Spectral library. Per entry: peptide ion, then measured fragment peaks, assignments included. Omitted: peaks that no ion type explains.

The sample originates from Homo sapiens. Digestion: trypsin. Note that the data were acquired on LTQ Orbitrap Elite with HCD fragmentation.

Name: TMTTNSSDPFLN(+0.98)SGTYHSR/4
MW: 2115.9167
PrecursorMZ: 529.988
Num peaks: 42
120.081 100 Imm-F
136.076 27 Imm-Y
157.062 15 int SS-H2O
175.073 9 int SS
175.120 27 y1
185.093 33 int DP-CO
200.109 9 y3^2+
201.124 31 int LN(+0.98)-CO
202.083 13 int NS
203.067 13 int SD
203.104 10 int TT
205.101 71 a2
213.088 12 int DP
216.099 10 int TN
217.134 95 int PF-CO
229.119 21 int LN(+0.98)
233.096 34 b2
233.165 34 int FL-CO
245.129 53 int PF
261.161 9 int FL
262.152 29 y2
316.131 12 b3-H2O
334.144 10 b3
360.156 9 int DPF
360.676 13 y6^2+
399.212 37 y3
404.193 26 y7^2+
417.182 12 b4-H2O
427.207 9 y11^3+
461.707 21 y8^2+
473.243 13 int DPFL
509.243 7 y9-H2O^2+
518.253 14 y9^2+
562.275 28 y4
640.309 15 y11^2+
663.324 16 y5
720.345 37 y6
807.376 69 y7
904.388 10 y8-H2O
922.403 89 y8
1035.488 46 y9
1182.554 17 y10
Certainty: 0.99

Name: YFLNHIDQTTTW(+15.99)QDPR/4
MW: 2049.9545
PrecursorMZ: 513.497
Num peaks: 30
120.081 18 Imm-F
136.076 48 Imm-Y
158.092 2 y1-NH3
159.092 1 Imm-W
175.120 21 y1
223.156 1 int HI-CO
244.093 2 int DQ
251.150 2 int HI
252.110 4 int NH
254.162 3 y2-H2O
255.146 6 y2-NH3
272.172 100 y2
283.145 20 a2
304.130 2 int TW(+15.99)
311.140 5 b2
365.194 6 int LNH
366.176 1 int HID
478.280 2 int LNHI
480.222 2 int NHID
498.234 1 y4-NH3
515.259 5 y4
566.258 3 y9-NH3^2+
647.333 1 a5
675.326 2 b5
699.322 2 y5-H2O
717.333 3 y5
788.409 2 b6
818.380 2 y6
903.439 3 b7
1031.496 1 b8
Certainty: 0.90